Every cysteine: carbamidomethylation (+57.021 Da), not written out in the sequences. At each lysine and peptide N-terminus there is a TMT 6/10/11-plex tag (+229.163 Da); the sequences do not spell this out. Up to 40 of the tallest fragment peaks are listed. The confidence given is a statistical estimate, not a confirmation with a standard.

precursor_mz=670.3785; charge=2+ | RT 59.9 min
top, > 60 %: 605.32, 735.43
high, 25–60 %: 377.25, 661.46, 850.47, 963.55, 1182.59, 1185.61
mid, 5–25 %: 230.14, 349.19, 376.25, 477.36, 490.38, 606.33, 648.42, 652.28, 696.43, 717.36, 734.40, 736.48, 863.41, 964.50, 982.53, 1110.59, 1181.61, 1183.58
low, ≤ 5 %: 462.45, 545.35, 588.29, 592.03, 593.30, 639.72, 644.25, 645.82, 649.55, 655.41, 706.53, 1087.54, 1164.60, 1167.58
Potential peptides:
* FIDEETK	0.99
Mods: only the fixed ones
Elemental formula: C55[13C]8H100N10[15N]2O19
Explained intensity: 65%
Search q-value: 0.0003
Source protein: SKA complex subunit 1 (SKA1, Q96BD8)
Measured neutral mass: 1338.742 Da
Ions assigned:
| m/z | ion |
|---|---|
| 605.32 | b3 |
| 735.43 | y4 |
| 850.47 | y5 |
| 963.55 | y6 |
| 661.46 | parent-H2O²⁺ |
| 377.25 | b1 |
| 477.36 | y2 |
| 863.41 | b5 |
| 490.38 | b2 |
| 734.40 | b4 |
| 964.50 | b6 |
| 376.25 | y1 |
| 717.36 | y4-H2O or b4-NH3 |
| 736.48 | y4 iso1 |
| 349.19 | a1 |
| 462.45 | a2 |

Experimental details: The sample is from Homo sapiens. The sample: fraction: 18. Proteolysis: trypsin. Run on Orbitrap Fusion Lumos, fragmented with CID. Fragments were measured at unit resolution, so match them within 0.5 m/z.